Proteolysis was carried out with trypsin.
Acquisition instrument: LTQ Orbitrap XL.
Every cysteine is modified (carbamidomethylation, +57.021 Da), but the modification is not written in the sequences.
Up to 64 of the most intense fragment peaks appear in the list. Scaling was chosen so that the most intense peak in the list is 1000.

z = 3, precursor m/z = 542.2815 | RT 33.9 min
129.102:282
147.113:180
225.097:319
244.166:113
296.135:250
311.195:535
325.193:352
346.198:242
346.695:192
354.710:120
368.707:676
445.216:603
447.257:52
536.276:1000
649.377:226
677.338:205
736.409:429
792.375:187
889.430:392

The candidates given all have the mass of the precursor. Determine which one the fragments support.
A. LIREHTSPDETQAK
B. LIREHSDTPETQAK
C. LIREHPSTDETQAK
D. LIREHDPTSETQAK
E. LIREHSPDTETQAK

E - LIREHSPDTETQAK. b and y ions matched in the spectrum: 4 for A, 8 for B, 5 for C, 4 for D and 10 for E.

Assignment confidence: 90%
Interpreted peaks: y_1-H2O (129.102); y_1 (147.113); int. HS (225.097); b_5++ (325.193); b_6++ (368.707); y_8++ (445.216); y_4 (447.257); precursor-H2O+++ (536.276); b_5 (649.377); y_6 (677.338); b_6 (736.409); y_7 (792.375); y_8 (889.430)